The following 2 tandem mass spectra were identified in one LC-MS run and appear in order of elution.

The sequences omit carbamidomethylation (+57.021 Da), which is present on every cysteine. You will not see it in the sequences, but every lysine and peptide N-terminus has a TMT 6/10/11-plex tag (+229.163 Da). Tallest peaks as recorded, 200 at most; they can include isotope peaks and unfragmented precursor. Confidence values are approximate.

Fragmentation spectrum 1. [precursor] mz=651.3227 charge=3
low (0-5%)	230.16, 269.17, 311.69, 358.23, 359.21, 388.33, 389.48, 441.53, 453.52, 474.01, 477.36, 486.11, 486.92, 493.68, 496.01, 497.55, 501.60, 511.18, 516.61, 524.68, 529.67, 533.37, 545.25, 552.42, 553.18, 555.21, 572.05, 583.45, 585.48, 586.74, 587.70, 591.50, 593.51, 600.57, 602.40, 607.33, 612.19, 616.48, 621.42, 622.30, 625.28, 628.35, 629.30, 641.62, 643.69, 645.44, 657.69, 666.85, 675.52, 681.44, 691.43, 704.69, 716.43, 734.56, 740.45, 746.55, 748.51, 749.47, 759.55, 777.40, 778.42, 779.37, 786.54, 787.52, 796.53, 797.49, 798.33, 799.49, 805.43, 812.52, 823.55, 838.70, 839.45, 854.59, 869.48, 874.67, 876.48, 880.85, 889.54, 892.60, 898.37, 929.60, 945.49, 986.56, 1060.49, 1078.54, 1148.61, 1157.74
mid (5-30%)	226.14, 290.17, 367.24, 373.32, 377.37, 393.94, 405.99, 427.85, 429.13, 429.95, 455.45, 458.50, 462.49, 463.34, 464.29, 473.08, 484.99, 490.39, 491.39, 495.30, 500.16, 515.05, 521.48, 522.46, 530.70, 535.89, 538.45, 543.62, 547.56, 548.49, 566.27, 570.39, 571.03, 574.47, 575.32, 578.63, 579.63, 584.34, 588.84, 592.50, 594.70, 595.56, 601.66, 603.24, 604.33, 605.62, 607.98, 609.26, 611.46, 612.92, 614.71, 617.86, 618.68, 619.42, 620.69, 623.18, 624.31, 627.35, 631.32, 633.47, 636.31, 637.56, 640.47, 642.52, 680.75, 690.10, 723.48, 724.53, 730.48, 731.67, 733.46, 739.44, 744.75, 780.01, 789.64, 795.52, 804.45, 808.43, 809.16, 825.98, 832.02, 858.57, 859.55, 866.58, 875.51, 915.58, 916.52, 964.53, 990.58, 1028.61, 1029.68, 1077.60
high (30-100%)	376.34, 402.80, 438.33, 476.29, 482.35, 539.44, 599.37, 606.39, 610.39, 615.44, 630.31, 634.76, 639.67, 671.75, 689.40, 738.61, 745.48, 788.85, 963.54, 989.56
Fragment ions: y(2) +DR at 290.17, y(3) +W at 476.29, y(4) +V at 575.32, y(7) +PQY at 963.54, y(7)^2 at 482.35, y(8) +N at 1077.60, y(8)^2 at 539.44, y(9) +A at 1148.61, y(10)^2 +A at 610.39, b(2) +IM[Oxidation] at 490.39, b(4) +DQ at 733.46, b(5) +A at 804.45, b(6) +A at 875.51, b(7) +N at 989.56, b(7)^2 at 495.30, b(9)^2 +PQ at 607.98, b(10)^2 +Y at 689.40, b(12)^2 +VW at 832.02, y(5) or b(11)^2 at 738.61, y(3) iso1 at 477.36, b(2) iso1 at 491.39, b(4) iso1 at 734.56, b(6) iso1 at 876.48, y(7) iso1 at 964.53, b(7) iso1 at 990.58, y(8) iso1 at 1078.54
Peptide call: IM[Oxidation]DQAANPQYVWDR (99%)
Calculated monoisotopic mass: 1950.9461 Da

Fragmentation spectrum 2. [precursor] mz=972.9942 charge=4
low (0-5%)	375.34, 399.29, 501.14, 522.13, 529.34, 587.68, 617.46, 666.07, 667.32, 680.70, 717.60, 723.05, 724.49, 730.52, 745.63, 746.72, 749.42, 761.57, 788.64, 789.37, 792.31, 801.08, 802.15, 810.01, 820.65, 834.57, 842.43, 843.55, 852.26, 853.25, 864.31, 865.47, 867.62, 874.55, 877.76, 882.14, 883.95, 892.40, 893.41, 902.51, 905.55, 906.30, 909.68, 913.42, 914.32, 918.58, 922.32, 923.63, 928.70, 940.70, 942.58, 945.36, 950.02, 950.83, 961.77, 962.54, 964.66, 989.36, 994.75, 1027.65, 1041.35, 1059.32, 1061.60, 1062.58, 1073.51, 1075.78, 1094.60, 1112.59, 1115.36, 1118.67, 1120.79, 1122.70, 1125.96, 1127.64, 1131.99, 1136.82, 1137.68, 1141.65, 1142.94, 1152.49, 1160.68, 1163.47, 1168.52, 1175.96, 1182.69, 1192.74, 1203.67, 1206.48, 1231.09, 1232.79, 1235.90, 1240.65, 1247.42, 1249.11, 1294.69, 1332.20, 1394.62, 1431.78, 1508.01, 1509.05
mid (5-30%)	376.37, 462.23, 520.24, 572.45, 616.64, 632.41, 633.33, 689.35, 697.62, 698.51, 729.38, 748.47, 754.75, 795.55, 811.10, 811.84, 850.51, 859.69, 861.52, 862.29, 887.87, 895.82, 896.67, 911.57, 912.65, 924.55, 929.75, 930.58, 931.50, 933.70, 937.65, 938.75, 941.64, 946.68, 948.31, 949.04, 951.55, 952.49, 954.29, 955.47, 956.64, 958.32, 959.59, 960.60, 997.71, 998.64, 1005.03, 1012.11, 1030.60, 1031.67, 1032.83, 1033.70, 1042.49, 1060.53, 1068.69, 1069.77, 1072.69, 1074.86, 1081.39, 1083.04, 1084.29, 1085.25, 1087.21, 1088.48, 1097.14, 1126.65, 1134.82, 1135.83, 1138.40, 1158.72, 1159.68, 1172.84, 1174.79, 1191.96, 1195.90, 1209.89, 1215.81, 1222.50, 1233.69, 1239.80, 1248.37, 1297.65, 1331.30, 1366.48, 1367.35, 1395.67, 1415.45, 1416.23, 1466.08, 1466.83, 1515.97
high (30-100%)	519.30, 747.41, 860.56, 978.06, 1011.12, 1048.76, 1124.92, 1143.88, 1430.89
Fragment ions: y(4) at 462.23, y(5) +G at 519.30, y(6) +L at 632.41, y(7) +D at 747.41, y(8) +L at 860.56, y(9) +V at 959.59, y(10) +A at 1030.60, y(12) +GA at 1158.72, y(26)^2 at 1191.96, y(27)^2 +I at 1248.37, b(3) +VVT at 529.34, b(7) at 902.51, b(9) +SA at 1060.53, b(20)^2 at 1068.69, b(27)^2 at 1366.48, y(9)-H2O at 941.64, y(5) iso1 at 520.24, y(7) iso1 at 748.47, y(8) iso1 at 861.52, y(9)-H2O iso1 at 942.58, y(10) iso1 at 1031.67, b(9) iso1 at 1061.60
Peptide call: VVTTSANSANGYILTSQGAAGGSHDAAGAAVLDLGSEAR (90%)
Calculated monoisotopic mass: 3887.9452 Da

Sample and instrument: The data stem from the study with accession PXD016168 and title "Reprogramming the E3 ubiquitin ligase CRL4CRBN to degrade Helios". The material is from Homo sapiens. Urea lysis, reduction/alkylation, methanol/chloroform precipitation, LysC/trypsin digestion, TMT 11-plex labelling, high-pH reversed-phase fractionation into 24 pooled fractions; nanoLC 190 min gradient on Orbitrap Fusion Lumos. Sample details: run type: fraction series; strain: Jurkat; material: cells; health: T-cell acute lymphoblastic leukemia cell line; time: 4 hours; tmt channels: vehicle (DMSO) x3, ALV1 1 µM, ALV2 1 µM; fraction: 10. Protease for the digest: trypsin. Peptides were fragmented with CID and the spectra were recorded on Orbitrap Fusion Lumos. The fragment scans are low resolution (about ±0.5 m/z).